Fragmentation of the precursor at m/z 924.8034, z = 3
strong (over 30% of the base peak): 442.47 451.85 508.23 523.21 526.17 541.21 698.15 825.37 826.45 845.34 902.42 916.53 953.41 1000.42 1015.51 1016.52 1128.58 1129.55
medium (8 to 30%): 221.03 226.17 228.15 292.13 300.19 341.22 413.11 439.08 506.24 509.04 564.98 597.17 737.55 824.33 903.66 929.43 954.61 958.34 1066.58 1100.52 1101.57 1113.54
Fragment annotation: 439.08 [y3], 451.85 [b7^2+], 508.23 [b8^2+ or y4-H2O], 526.17 [y4], 564.98 [b9^2+], 597.17 [y5], 698.15 [y6], 845.34 [y7], 902.42 [b7], 958.34 [y8], 1000.42 [y17^2+], 1015.51 [b8], 1016.52 [b8 iso1], 1100.52 [a9], 1128.58 [b9], 1129.55 [b9 iso1]
Peptide: FIC[+57.0215]RPVELIVQNDETLFTASYEK
Estimated probability: 0.90
Chemical formula: C125H194N30O39S | Calculated mass: 2771.3840 Da | Mass error: +1.6 ppm | Matched intensity: 44% | Source protein: Phosphoribosylformylglycinamidine synthase subunit PurQ (purQ, P12041) | Species: Bacillus subtilis | Neutral mass: 2771.388 Da

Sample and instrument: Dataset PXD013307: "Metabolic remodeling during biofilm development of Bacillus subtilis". The biological source of the sample is Bacillus subtilis subsp. subtilis NCIB 3610 = ATCC 6051 = DSM 10. Recorded for this sample: strain: NCIB 3610; material: pellicle biofilm cells; time: 28 h. Protease for the digest: trypsin. Fragmentation = HCD. Fragment tolerance: 0.5 m/z.